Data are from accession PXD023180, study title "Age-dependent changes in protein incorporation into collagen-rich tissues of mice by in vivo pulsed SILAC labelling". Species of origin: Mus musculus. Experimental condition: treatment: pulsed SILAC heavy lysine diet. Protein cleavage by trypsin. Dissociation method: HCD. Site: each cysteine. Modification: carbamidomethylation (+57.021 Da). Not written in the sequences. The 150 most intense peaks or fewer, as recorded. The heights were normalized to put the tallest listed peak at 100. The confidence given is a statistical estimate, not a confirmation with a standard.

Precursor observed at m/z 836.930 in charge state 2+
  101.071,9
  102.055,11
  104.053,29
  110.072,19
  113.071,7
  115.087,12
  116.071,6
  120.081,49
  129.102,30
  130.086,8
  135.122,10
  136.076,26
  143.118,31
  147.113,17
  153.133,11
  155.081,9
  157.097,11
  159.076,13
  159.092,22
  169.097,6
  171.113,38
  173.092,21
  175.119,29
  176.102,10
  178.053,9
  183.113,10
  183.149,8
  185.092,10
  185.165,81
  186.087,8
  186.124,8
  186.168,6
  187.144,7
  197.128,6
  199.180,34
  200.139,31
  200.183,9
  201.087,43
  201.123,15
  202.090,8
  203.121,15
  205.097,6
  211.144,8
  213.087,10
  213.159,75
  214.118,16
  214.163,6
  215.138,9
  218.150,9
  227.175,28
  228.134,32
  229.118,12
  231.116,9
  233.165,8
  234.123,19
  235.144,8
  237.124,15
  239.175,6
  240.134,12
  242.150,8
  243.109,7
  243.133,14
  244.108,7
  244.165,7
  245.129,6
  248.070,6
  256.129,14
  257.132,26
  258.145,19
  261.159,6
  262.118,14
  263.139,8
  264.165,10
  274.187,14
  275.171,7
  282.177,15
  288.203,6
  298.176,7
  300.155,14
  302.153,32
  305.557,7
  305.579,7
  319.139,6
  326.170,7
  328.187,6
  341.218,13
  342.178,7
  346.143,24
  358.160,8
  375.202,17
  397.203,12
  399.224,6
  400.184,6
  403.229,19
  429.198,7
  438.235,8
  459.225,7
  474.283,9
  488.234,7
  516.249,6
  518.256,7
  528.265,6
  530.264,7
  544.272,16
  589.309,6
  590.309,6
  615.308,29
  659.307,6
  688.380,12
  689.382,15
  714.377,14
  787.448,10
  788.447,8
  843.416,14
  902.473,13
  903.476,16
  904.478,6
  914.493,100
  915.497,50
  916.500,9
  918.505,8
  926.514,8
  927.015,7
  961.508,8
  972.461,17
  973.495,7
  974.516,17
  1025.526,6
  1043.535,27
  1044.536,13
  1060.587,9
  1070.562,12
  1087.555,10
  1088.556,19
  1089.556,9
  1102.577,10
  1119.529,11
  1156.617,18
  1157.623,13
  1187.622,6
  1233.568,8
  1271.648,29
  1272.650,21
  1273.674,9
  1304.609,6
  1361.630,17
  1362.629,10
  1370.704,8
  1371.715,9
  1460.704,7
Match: VLVGANFEEVAFDEK[Label:13C(6)]
Assignment confidence: secure, 99%
Modified residues: a heavy SILAC label on K15
Theoretical neutral mass: 1671.8451 Da
Intensity explained: 24%
Bonds covered: 13 of 14
From protein: Protein disulfide-isomerase (P4hb, P09103)
Location: 373-387
Organism: Mus musculus
Precursor neutral mass: 1671.845 Da
Annotation:
mz,ion
102.055,E immonium
120.081,F immonium
135.122,y1-H2O
153.133,y1
185.165,a2
186.168,a2 13C
213.159,b2
214.163,b2 13C
228.134,internal VGA
243.109,internal GAN
264.165,y2-H2O
282.177,y2
300.155,internal EVA
341.218,internal LVGA
342.178,internal VGAN
358.160,internal EEV
397.203,y3
429.198,internal EEVA
544.272,y4
615.308,y5
714.377,y6
843.416,y7
972.461,y8
1119.529,y9
1233.568,y10
1304.609,y11
1361.630,y12
1362.629,y12 13C
1460.704,y13